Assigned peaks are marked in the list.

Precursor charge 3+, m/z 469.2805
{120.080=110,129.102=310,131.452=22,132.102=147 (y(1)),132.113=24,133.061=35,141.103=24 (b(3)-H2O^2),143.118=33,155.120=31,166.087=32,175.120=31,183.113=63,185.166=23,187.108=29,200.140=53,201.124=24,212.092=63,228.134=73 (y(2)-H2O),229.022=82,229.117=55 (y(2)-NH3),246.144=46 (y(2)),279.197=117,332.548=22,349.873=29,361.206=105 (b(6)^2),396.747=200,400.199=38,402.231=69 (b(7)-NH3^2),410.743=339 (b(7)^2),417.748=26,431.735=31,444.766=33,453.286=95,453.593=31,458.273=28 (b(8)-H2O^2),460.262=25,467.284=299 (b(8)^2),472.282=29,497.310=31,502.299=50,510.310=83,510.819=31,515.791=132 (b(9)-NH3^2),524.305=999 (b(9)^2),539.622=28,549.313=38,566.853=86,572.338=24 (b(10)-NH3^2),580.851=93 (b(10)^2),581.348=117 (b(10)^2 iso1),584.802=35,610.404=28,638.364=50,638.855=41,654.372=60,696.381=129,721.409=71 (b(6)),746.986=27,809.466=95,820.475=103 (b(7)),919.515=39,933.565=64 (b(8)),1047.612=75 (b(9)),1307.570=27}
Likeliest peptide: KGIRHEVININL [99%]
Modified residues: none | Molecular formula: C62H108N20O17 | Monoisotopic mass: 1404.8201 Da | Error: -0.3 ppm | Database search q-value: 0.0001 | Protein match: Glutathione S-transferase omega-1 (GSTO1, P78417) | Position in protein: 45-56 | Protein's organism: Homo sapiens | Neutral mass: 1404.820 Da

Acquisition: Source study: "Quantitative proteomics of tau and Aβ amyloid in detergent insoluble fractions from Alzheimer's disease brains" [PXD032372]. Derived from Homo sapiens. Sample details: material: frontal cortex; clinical group: Alzheimer's disease. The proteins were cleaved with Lys-N. Note that the data were acquired on Orbitrap Eclipse with HCD fragmentation.